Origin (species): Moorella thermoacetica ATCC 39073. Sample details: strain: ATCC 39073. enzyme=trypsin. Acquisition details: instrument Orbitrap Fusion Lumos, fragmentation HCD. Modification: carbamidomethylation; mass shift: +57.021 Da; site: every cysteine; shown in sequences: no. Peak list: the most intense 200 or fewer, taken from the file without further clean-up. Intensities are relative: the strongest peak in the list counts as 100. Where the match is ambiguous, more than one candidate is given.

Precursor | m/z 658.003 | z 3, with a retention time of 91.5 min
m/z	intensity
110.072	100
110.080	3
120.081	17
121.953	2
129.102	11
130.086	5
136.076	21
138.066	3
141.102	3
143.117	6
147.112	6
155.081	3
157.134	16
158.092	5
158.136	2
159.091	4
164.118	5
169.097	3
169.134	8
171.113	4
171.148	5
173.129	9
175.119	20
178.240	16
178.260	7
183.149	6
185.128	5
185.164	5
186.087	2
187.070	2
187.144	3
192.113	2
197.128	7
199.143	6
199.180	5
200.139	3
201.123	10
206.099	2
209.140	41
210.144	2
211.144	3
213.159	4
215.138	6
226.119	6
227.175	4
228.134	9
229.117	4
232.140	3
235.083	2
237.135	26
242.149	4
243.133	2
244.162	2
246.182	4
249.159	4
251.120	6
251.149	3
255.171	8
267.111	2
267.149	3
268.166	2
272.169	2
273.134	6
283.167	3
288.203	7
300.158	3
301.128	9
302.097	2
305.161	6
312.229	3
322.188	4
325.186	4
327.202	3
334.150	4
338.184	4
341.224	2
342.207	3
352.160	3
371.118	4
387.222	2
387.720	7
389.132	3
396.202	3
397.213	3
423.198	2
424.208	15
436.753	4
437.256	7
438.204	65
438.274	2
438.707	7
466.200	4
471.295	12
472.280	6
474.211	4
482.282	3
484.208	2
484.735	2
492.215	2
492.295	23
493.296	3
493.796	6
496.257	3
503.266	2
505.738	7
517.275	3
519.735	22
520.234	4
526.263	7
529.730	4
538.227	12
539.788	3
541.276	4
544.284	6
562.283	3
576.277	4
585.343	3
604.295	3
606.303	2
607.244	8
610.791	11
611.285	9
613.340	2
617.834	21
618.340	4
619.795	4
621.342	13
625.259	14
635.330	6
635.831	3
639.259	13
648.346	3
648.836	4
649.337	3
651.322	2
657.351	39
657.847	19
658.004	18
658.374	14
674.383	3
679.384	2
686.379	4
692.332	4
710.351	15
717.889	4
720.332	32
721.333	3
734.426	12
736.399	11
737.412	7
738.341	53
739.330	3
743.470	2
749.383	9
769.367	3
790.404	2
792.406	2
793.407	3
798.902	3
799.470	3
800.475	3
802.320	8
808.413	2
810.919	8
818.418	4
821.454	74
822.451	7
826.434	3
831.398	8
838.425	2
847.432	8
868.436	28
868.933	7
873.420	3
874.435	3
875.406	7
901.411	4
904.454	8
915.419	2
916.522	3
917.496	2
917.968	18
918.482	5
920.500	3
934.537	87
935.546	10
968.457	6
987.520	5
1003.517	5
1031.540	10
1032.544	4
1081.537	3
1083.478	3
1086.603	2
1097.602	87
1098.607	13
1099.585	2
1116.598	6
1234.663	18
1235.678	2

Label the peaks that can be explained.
[(175.119, "y1 +R"), (322.188, "y2 +F"), (492.295, "y4 +GL"), (621.342, "y5 +E"), (734.426, "y6 +L"), (821.454, "y7 +S"), (934.537, "y8 +L"), (1097.602, "y9 +Y"), (1234.663, "y10 +H"), (617.834, "y10(2+)"), (674.383, "y11(2+) +L"), (717.889, "y12(2+) +S"), (810.919, "y14(2+) +AD"), (868.436, "y15(2+) +D"), (917.968, "y16(2+) +V"), (237.135, "b2 +HV"), (352.160, "b3 +D"), (423.198, "b4 +A"), (538.227, "b5 +D"), (625.259, "b6 +S"), (738.341, "b7 +L"), (875.406, "b8 +H"), (438.204, "b8(2+)"), (519.735, "b9(2+) +Y"), (576.277, "b10(2+) +L"), (619.795, "b11(2+) +S"), (769.367, "b14(2+) +LEG"), (158.092, "y1-17"), (305.161, "y2-17"), (916.522, "y8-18"), (334.150, "b3-18"), (607.244, "b6-18"), (720.332, "b7-18"), (610.791, "b11-18(2+)"), (209.140, "a2"), (710.351, "a7"), (658.004, "precursor(3+)"), (143.117, "int. GL-28"), (171.113, "int. GL"), (173.129, "int. SL-28"), (187.070, "int. DA"), (201.123, "int. SL"), (215.138, "int. LE-28"), (243.133, "int. LE"), (251.149, "int. LH"), (273.134, "int. HY-28"), (300.158, "int. LEG"), (301.128, "int. HY"), (302.097, "int. DAD"), (338.184, "int. SLH"), (389.132, "int. DADS"), (110.072, "immonium H"), (120.081, "immonium F"), (136.076, "immonium Y"), (210.144, "a2+i"), (438.707, "b8(2+)+i"), (493.296, "y4+i"), (520.234, "b9(2+)+i"), (618.340, "y10(2+)+i"), (721.333, "b7-18+i"), (822.451, "y7+i"), (868.933, "y15(2+)+i"), (935.546, "y8+i"), (1098.607, "y9+i")]

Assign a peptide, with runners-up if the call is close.
HVDADSLHYLSLEGLFR - firm

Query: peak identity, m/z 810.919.
m/z 810.919 is y14(2+): the last 14 residues (ADSLHYLSLEGLFR), charge 2+.

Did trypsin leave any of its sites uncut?
No site was missed.

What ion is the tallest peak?
m/z 110.072 is immonium H: the immonium ion of histidine.